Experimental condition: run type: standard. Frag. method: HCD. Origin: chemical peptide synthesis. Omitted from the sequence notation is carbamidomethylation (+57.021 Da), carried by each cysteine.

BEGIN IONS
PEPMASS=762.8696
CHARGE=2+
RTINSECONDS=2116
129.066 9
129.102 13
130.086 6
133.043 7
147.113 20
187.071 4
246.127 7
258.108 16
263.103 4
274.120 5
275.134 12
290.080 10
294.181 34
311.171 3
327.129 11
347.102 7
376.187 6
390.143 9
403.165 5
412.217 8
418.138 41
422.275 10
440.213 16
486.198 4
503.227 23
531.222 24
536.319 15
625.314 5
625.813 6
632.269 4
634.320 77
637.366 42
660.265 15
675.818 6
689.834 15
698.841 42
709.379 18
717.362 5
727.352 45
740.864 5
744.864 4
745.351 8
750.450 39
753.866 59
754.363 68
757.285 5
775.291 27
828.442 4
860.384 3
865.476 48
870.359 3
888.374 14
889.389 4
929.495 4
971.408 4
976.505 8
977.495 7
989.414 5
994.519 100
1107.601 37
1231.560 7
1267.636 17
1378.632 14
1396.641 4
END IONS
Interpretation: AGECIEDITNKFK (0.99)
Molecular formula: C65H105N17O23S; Explained intensity: 89%; Backbone bonds with an ion: 12 of 12; Precursor neutral mass: 1523.725 Da; Order not shown by the fragments: none
Assignments:
* 129.07 = b(2)
* 129.10 = y(1)-H2O
* 130.09 = y(1)-NH3
* 133.04 = imm. C(cam)
* 147.11 = y(1)
* 187.07 = int. GE
* 246.13 = int. CI-CO
* 258.11 = b(3)
* 274.12 = int. CI
* 290.08 = int. EC
* 294.18 = y(2)
* 347.10 = int. GEC
* 390.14 = a(4)
* 403.17 = int. ECI
* 418.14 = b(4)
* 422.28 = y(3)
* 503.23 = a(5)
* 531.22 = b(5)
* 536.32 = y(4)
* 625.31 = y(10)-H2O^2
* 625.81 = y(10)-NH3^2
* 632.27 = a(6)
* 634.32 = y(10)^2
* 637.37 = y(5)
* 660.27 = b(6)
* 689.83 = y(11)-H2O^2
* 698.84 = y(11)^2
* 727.35 = y(12)^2
* 750.45 = y(6)
* 753.87 = precursor-H2O^2
* 754.36 = precursor-NH3^2
* 757.29 = b(7)-H2O
* 775.29 = b(7)
* 860.38 = a(8)
* 865.48 = y(7)
* 870.36 = b(8)-H2O
* 888.37 = b(8)
* 971.41 = b(9)-H2O
* 976.51 = y(8)-H2O
* 977.50 = y(8)-NH3
* 989.41 = b(9)
* 994.52 = y(8)
* 1107.60 = y(9)
* 1231.56 = b(11)
* 1267.64 = y(10)
* 1378.63 = b(12)